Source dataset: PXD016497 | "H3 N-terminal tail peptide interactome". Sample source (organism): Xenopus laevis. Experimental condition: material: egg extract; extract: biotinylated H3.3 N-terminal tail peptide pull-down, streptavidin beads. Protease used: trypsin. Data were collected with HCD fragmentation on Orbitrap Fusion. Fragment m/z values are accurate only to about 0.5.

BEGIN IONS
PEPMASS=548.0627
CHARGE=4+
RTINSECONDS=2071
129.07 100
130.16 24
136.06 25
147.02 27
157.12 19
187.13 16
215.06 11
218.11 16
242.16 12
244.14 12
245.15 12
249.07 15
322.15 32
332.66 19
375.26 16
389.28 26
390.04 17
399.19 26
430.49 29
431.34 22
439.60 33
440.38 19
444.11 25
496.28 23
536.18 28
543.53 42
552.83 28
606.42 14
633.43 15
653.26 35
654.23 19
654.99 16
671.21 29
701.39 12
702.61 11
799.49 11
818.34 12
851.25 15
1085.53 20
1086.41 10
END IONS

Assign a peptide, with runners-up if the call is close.
1) RIEHLQTIIPSDTLKPEAK (prob. 99%)

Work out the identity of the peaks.
129.07  a(1) or y(1)-18
136.06  b(2)^2+
147.02  y(1)
218.11  y(2)
242.16  a(2)
389.28  b(6)^2+
399.19  b(3)
439.60  b(7)^2+
444.11  y(4)
496.28  b(8)^2+
536.18  b(4)
552.83  b(9)^2+
1085.53  y(10)
1086.41  y(10) iso1

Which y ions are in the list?
y1, y2, y4 and y10.

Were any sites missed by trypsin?
1: after R1.

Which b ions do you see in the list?
b2, b3, b4, b6, b7, b8 and b9.